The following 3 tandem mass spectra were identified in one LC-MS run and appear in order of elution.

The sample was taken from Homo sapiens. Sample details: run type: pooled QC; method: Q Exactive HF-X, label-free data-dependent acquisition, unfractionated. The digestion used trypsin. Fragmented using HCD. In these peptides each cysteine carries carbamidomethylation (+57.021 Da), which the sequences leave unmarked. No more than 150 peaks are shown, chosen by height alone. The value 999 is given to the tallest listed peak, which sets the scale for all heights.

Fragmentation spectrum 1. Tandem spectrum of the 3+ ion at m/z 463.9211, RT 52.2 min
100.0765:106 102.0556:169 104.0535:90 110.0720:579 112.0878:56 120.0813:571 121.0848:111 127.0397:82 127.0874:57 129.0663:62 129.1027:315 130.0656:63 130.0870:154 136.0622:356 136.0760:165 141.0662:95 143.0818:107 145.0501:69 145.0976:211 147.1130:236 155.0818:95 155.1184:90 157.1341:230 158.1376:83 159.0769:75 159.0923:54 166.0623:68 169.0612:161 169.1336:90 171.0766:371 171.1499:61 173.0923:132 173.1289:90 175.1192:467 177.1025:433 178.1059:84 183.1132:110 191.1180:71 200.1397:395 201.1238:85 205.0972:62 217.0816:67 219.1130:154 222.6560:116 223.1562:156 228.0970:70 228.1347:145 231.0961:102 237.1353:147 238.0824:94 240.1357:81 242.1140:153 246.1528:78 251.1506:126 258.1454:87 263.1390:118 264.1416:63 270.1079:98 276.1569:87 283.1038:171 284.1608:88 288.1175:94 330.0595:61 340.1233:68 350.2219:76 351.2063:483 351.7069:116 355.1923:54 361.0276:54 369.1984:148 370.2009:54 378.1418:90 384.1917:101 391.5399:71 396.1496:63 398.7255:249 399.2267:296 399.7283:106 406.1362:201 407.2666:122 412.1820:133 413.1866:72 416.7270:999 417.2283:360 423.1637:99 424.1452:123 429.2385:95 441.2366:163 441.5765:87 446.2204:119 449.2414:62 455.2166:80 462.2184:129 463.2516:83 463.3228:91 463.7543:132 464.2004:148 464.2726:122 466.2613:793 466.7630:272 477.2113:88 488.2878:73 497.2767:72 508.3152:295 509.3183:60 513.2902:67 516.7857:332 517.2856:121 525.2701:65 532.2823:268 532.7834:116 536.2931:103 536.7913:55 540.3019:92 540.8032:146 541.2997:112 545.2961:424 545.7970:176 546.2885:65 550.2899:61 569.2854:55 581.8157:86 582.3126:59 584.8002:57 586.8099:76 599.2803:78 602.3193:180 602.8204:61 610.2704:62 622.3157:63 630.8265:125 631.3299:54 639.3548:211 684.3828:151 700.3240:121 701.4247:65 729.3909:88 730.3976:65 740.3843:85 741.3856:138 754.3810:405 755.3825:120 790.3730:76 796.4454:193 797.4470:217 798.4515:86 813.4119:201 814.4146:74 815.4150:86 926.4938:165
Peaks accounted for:
  147.11 y1 +K
  276.16 y2 +E
  462.22 y4 +GE
  599.28 y5 +H
  700.32 y6 +T
  813.41 y7 +I
  926.49 y8 +I
  532.28 y9++ +H
  355.19 y9+++
  581.82 y10++ +V
  228.13 b2 +NL
  129.10 y1-H2O
  130.09 y1-NH3
  258.15 y2-H2O
  200.14 a2
  102.06 immonium E
  110.07 immonium H
  532.78 y9++ isotope
  582.31 y10++ isotope
  814.41 y7 isotope
Best match: NLVHIITHGEEK, probability 99%
Mods: none | Matched intensity: 16%

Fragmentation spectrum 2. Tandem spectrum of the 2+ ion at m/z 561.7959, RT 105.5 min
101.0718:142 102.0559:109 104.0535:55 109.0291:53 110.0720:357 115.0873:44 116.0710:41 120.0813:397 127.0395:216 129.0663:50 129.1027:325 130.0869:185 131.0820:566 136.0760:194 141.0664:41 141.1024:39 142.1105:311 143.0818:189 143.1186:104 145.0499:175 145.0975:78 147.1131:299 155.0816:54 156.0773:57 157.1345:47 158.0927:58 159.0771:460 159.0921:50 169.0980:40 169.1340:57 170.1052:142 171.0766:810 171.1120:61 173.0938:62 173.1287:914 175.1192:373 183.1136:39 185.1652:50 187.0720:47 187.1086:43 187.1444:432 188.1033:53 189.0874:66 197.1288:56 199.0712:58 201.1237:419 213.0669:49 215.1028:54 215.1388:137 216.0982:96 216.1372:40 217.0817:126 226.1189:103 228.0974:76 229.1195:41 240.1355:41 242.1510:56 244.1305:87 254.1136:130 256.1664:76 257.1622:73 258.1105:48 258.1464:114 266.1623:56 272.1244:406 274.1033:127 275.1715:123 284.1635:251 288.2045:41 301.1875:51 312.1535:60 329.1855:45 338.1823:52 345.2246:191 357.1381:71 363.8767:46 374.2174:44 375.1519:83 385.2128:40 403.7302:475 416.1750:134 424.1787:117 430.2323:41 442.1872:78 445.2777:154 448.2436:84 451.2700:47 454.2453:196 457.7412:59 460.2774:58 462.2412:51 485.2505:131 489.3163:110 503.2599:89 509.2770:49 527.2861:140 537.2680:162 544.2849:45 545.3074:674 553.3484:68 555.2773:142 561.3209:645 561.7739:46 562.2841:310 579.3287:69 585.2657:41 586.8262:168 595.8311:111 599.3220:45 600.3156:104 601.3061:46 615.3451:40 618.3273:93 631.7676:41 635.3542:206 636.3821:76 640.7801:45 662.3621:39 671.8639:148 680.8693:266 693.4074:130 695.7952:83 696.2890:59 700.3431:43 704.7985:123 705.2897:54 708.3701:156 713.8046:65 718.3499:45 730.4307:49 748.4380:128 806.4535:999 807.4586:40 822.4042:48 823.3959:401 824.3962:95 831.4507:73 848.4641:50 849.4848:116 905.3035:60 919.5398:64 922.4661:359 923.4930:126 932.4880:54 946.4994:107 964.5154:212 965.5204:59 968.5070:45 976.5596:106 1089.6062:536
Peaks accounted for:
  175.12 y1 +R
  338.18 y2 +Y
  451.27 y3 +L
  579.33 y4 +Q
  708.37 y5 +E
  823.40 y6 +D
  922.47 y7 +V
  201.12 b2 +SL
  158.09 y1-NH3
  509.28 y8-H2O++
  183.11 b2-H2O
  173.13 a2
  101.07 immonium Q
  102.06 immonium E
  136.08 immonium Y
  824.40 y6 isotope
Best match: SLVDEQLYR, probability 99%
Mods: none | Matched intensity: 16%

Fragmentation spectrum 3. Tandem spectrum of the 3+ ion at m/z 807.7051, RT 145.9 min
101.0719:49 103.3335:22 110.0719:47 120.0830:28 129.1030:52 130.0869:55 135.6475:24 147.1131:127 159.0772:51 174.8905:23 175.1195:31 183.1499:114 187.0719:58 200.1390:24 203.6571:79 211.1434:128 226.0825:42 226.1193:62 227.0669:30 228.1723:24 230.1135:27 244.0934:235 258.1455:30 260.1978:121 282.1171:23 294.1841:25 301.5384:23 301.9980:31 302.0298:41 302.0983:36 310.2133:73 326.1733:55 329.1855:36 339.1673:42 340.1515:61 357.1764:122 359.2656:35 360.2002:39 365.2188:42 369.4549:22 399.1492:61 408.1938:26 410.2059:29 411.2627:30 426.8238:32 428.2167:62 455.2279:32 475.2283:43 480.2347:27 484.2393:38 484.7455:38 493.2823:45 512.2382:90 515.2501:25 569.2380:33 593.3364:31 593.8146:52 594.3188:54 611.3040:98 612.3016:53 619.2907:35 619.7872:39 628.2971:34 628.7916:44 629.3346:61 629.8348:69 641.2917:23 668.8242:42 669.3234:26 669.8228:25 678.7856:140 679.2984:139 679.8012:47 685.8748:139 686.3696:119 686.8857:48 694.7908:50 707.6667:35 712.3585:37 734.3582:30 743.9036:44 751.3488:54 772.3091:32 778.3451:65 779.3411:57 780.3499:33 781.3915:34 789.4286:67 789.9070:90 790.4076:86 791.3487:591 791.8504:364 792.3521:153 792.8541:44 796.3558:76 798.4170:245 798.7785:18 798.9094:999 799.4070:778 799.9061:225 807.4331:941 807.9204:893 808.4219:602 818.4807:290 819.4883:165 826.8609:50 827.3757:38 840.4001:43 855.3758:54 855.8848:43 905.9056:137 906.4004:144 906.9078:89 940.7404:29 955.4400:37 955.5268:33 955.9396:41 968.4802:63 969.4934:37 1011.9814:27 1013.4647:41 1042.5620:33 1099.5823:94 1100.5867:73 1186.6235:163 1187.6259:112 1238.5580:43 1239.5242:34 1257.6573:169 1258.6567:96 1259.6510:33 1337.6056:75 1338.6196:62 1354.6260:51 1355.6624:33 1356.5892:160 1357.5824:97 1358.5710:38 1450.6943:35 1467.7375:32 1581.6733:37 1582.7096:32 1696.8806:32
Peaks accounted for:
  175.12 y1 +R
  360.20 y3 +AN
  475.23 y4 +D
  772.31 y6 +CH
  1013.46 y8 +LQ
  1356.59 y11 +PMD
  678.79 y11++
  1581.67 y14 +PGA
  791.35 y14++
  826.86 y15++ +A
  855.38 y16++ +G
  905.91 y17++ +T
  955.44 y18++ +V
  1011.98 y19++ +L
  187.07 b2 +DA
  302.10 b3 +D
  399.15 b4 +P
  512.24 b5 +L
  611.30 b6 +V
  712.36 b7 +T
  840.40 b9 +GA
  159.08 a2
  484.24 a5
  226.12 internal-GAP
  230.11 internal-TGA
  258.15 internal-VTG
  310.21 internal-PLV
  326.17 internal-DPL
  329.19 internal-VTGA
  357.18 internal-DLQ
  411.26 internal-PLVT
  569.24 internal-PGAPMD
  101.07 immonium Q
  110.07 immonium H
  612.30 b6 isotope
  791.85 y14++ isotope
  792.35 y14++ 2nd isotope
  792.85 y14++ 3rd isotope
  855.88 y16++ isotope
  906.40 y17++ isotope
  906.91 y17++ 2nd isotope
  955.94 y18++ isotope
  1357.58 y11 isotope
Best match: DADPLVTGAPGAPMDLQCHDANR, probability 99%
Mods: only the fixed ones | Matched intensity: 26%